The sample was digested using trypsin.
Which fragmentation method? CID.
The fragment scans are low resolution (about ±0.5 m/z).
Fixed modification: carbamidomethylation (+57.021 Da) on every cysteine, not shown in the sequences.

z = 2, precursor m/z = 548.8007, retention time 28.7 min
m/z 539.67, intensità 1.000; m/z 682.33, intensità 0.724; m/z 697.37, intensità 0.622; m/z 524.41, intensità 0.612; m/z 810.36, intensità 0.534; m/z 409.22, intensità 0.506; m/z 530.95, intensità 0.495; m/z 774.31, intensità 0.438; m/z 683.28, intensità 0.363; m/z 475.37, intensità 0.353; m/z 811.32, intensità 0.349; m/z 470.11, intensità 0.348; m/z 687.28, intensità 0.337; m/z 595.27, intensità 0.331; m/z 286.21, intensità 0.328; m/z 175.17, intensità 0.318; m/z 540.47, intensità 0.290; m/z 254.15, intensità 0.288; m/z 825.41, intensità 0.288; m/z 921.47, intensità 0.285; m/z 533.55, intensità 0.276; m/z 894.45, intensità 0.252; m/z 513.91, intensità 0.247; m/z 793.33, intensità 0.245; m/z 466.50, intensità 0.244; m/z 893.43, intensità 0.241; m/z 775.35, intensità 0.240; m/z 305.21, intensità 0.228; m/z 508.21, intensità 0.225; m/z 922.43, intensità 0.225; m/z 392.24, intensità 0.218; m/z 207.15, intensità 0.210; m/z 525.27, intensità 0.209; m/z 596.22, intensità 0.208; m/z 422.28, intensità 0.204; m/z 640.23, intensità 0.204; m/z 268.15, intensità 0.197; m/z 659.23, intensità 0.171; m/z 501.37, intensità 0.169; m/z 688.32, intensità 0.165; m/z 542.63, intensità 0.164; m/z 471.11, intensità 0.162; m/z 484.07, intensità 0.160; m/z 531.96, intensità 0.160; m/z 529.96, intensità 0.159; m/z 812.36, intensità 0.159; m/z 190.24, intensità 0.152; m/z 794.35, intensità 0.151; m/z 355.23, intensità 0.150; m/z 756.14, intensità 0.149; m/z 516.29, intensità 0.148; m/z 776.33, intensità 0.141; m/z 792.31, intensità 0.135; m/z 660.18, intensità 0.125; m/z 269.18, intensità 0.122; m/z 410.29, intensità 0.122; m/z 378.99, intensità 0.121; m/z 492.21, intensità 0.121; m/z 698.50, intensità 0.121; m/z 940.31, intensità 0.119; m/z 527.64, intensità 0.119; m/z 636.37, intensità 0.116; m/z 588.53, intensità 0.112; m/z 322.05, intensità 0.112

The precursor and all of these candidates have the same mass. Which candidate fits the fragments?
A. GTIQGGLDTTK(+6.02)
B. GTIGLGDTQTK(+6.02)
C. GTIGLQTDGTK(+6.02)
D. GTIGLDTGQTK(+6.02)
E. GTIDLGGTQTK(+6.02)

Final answer: A, GTIQGGLDTTK(+6.02). Matching the b and y ions to the spectrum gives 7 for A, 3 for B, 4 for C, 4 for D and 5 for E.

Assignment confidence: firm, 99%
Peak identities:
p-H2O^2: 539.67
y7: 697.37
y4 or y9^2: 470.11
y2 or b3-H2O: 254.15
y8 or b9-H2O: 825.41
y9-NH3: 921.47
y6: 640.23
y3: 355.23
y7 isotope: 698.50